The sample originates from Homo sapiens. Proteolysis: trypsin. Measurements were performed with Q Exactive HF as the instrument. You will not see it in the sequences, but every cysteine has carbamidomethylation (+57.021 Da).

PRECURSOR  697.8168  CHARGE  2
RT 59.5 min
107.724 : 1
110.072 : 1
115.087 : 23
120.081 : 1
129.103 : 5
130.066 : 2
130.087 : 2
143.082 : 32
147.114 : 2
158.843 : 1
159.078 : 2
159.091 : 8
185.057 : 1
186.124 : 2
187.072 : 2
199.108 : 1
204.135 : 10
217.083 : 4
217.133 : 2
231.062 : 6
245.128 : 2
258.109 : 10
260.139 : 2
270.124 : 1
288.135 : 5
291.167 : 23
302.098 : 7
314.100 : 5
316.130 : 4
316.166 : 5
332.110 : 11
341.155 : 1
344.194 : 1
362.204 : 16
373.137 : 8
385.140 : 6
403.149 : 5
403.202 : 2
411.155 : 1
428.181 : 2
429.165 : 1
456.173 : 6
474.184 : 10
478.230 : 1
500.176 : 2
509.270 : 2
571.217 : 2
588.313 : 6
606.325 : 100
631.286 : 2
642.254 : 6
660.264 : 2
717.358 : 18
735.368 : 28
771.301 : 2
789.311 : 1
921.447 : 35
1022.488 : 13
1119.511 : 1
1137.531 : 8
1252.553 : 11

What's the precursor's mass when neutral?
1393.619 Da, obtained as 2 × (m/z − 1.00728).

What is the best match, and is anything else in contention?
1. AADDTWEPFASGK 0.99

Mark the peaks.
115.087 -> a2 | 120.081 -> Imm-F | 129.103 -> y1-H2O | 130.087 -> y1-NH3 | 143.082 -> b2 | 147.114 -> y1 | 159.078 -> int AS | 159.091 -> Imm-W | 186.124 -> y2-H2O | 187.072 -> int AD | 204.135 -> y2 | 217.083 -> int DT | 217.133 -> int PF-CO | 231.062 -> int DD | 245.128 -> int PF | 258.109 -> b3 | 260.139 -> int TW-CO | 270.124 -> int TW-H2O | 288.135 -> int TW | 291.167 -> y3 | 302.098 -> int ADD | 314.100 -> int DDT-H2O | 316.130 -> int WE | 316.166 -> int PFA | 332.110 -> int DDT | 344.194 -> y4-H2O | 362.204 -> y4 | 373.137 -> b4 | 403.149 -> int ADDT | 403.202 -> int PFAS | 456.173 -> b5-H2O | 474.184 -> b5 | 509.270 -> y5 | 588.313 -> y6-H2O | 606.325 -> y6 | 642.254 -> b6-H2O | 660.264 -> b6 | 717.358 -> y7-H2O | 735.368 -> y7 | 771.301 -> b7-H2O | 789.311 -> b7 | 921.447 -> y8 | 1022.488 -> y9 | 1119.511 -> y10-H2O | 1137.531 -> y10 | 1252.553 -> y11